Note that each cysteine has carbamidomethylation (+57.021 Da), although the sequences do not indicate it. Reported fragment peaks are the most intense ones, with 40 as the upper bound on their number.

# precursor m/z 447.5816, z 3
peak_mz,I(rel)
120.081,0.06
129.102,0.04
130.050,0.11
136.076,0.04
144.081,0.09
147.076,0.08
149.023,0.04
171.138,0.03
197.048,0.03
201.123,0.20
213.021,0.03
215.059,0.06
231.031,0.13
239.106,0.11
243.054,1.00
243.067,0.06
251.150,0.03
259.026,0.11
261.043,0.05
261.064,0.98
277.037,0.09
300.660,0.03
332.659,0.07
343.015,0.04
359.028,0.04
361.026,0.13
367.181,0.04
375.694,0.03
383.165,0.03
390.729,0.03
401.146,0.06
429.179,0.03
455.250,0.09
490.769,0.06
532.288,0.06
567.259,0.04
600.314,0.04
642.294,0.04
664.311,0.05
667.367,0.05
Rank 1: YLRPHLEATLQ [strong]
Formula: C61H97N17O17 | Theoretical neutral mass: 1339.7248 Da | Error: -1.4 ppm | Bond coverage: 5 of 10 | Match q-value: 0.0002 | Protein: Importin-5 (IPO5, O00410) | Organism: Homo sapiens | Termini: one end was not made by the enzyme | Order not shown by the fragments: Y1-H5, T9-L10
Interpreted peaks: 130.050 -> y1-NH3, 136.076 -> imm. Y, 147.076 -> y1, 390.729 -> b6²⁺, 455.250 -> b7²⁺, 490.769 -> b8²⁺, 532.288 -> b9-H2O²⁺, 667.367 -> b5

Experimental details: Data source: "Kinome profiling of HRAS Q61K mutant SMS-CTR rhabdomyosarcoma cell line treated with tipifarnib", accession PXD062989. The origin of the sample is Homo sapiens. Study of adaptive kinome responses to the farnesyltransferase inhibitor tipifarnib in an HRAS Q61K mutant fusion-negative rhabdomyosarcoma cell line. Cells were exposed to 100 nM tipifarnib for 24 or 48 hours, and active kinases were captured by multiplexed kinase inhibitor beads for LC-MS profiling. The sample: strain: SMS-CTR; material: rhabdomyosarcoma cell line; genotype: HRAS Q61K mutant; extract: multiplexed kinase inhibitor bead enrichment. Enzymatic digestion was performed using trypsin. Mass spectrometer: Q Exactive HF. Fragmentation method: HCD.